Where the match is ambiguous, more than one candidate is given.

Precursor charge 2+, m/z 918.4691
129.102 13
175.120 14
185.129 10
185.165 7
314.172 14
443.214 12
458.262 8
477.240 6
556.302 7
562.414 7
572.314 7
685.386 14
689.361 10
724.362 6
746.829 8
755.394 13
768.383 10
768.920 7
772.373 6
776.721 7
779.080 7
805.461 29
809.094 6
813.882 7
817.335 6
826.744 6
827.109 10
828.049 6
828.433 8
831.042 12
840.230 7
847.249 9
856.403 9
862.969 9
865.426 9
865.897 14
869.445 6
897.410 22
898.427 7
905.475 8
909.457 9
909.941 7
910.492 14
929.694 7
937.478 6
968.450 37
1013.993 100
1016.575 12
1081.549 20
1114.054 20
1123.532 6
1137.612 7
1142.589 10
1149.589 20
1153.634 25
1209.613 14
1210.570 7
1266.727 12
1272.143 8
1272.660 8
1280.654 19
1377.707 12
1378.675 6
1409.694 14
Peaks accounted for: y1 = 175.120 | y6 = 768.383 | y7 = 897.410 | y8 = 968.450 | y9 = 1081.549 | y10 = 1209.613 | y11 = 1280.654 | y12 = 1409.694 | b2 = 185.129 | b3 = 314.172 | b5 = 556.302 | b7 = 755.394 | b13-H2O = 1377.707 | b13-NH3 = 1378.675 | parent-H2O 2+ = 909.457 | parent-NH3 2+ = 909.941 | int(AELE) = 443.214
Peptide: IAELEAQLAEAQQHER
Estimated confidence: 99%
Calculated mass: 1834.9173 Da | Mass error: +3.4 ppm | Backbone bonds with an ion: 10 of 15 | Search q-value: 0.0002 | Precursor neutral mass: 1834.924 Da | Stretches of unproven order: I1-A2, A11-E15

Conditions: For digestion, trypsin was used. MS/MS on LTQ Orbitrap Elite, fragmentation by HCD.